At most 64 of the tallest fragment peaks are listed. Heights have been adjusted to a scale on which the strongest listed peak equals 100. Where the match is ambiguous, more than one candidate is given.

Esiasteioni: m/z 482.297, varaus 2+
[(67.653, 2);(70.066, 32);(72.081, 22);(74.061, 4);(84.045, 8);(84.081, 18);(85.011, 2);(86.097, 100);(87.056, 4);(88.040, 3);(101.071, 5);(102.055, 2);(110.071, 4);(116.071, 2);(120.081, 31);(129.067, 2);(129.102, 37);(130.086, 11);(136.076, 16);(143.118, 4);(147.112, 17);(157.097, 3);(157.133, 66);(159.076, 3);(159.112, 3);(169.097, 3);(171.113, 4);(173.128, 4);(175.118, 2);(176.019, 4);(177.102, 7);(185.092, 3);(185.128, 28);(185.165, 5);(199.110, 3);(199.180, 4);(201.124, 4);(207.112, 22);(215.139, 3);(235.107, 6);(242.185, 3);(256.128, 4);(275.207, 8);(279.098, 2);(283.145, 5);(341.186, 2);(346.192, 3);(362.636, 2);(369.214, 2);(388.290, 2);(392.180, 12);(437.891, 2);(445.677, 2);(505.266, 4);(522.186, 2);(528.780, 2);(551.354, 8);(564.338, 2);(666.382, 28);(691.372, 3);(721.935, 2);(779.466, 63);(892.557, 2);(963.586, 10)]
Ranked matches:
#1 ALLDYLKK, probability 99%
Bonds covered: 7 of 7; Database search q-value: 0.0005; From protein: Small ribosomal subunit protein uS15 (rpsO, A5FJZ2); Species: Flavobacterium johnsoniae; Residues the ladder does not order: none
Peak labels:
- 84.081: K-NH3 immonium
- 86.097: L/I immonium
- 88.040: D immonium
- 129.102: y1-H2O
- 130.086: y1-NH3
- 136.076: Y immonium
- 147.112: y1
- 157.133: a2
- 185.128: b2
- 242.185: int. LK
- 275.207: y2
- 279.098: int. DY
- 388.290: y3
- 392.180: int. LDY
- 505.266: int. LLDY
- 551.354: y4
- 666.382: y5
- 779.466: y6
- 892.557: y7
- 963.586: p

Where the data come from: Origin (species): Flavobacterium johnsoniae. Conditions of this sample: strain: CJ1827 (streptomycin-resistant derivative of ATCC 17061); material: cell lysate; medium: Casitone Yeast Extract (CYE); extract: anti-GFP co-immunoprecipitation after DSSO cross-linking. The enzyme used for digestion was trypsin. The instrument was Q Exactive Plus. The software merged each recognised isotope cluster into one peak at charge 1.